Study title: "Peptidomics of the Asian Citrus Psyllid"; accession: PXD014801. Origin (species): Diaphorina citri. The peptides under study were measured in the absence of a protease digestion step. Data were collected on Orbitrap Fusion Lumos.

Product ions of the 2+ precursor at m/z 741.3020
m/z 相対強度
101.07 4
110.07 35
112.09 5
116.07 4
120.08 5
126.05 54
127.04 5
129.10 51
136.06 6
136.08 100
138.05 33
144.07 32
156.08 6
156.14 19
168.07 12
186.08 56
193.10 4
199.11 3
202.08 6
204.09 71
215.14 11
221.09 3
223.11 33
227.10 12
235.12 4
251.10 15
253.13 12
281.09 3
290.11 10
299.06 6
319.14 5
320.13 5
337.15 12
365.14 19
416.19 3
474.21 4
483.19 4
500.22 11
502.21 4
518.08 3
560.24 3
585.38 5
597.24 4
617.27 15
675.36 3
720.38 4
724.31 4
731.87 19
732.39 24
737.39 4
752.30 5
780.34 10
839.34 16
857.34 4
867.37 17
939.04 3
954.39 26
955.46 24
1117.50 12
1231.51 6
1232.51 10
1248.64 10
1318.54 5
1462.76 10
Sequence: YSGGYSSYGGSYHP (confidence 99%)
Calculated monoisotopic mass: 1480.5895 Da
Explained intensity: 36%
Bonds covered: 11 of 13
From protein: Tetra-peptide repeat homeobox protein 1-like (LOC103521109, A0A3Q0JKU1)
Order taken from the database: G10-S11
Peak annotations: y1 +P = 116.07; y2 +H = 253.13; y3 +Y = 416.19; y5 +GS = 560.24; y6 +G = 617.27; y7 +Y = 780.34; y8 +S = 867.37; y9 +S = 954.39; y12 +GGY = 1231.51; y13 +S = 1318.54; b2 +YS = 251.10; b4 +GG = 365.14; y2-H2O = 235.12; b3-H2O = 290.11; b6-H2O = 597.24; a2 = 223.11; a4 = 337.15; internal SGG = 202.08; H immonium = 110.07; Y immonium = 136.08